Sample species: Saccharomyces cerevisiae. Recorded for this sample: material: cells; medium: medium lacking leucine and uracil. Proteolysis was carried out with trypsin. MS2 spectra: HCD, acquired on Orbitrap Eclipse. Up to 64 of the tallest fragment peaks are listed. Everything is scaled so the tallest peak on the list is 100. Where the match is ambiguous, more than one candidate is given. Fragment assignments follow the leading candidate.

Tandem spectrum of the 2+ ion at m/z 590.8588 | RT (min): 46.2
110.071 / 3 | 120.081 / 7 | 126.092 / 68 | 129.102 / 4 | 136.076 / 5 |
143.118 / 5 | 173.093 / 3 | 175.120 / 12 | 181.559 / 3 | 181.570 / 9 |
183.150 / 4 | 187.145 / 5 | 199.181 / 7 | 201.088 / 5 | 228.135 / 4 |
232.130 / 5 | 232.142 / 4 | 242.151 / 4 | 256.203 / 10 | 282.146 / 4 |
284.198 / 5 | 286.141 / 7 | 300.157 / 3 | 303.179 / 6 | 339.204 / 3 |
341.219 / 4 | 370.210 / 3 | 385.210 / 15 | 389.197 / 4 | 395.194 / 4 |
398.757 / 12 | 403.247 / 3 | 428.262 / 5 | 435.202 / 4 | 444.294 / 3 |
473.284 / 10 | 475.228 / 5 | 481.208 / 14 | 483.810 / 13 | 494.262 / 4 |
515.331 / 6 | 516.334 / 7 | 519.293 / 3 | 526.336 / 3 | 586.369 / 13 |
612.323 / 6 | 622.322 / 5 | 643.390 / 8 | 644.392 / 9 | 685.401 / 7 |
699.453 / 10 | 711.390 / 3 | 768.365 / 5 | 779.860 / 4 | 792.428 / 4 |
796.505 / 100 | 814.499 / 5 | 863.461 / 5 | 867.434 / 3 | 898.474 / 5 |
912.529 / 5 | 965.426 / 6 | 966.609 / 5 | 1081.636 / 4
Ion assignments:
126.092,immonium K(ac)-NH3
143.118,immonium K(ac)
175.120,y1
232.142,y2
303.179,y3
385.210,b3
398.757,y7^2+
473.284,y4
483.810,y8^2+
586.369,y5
699.453,y6
796.505,y7
966.609,y8
1081.636,y9
Putative peptide: VDK(+42.01)PLLK(+42.01)AGR - 0.90
Mods: acetylation on K3 and acetylation on K7
Elemental formula: C53H93N15O15
Calculated mass: 1179.6976 Da
Explained intensity: 52%
Backbone bonds with an ion: 9 of 9
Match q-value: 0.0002
Protein: Large ribosomal subunit protein uL2B (RPL2B, P0CX46)
Position in protein: 175-184
Observed mass: 1179.703 Da
Order taken from the database: none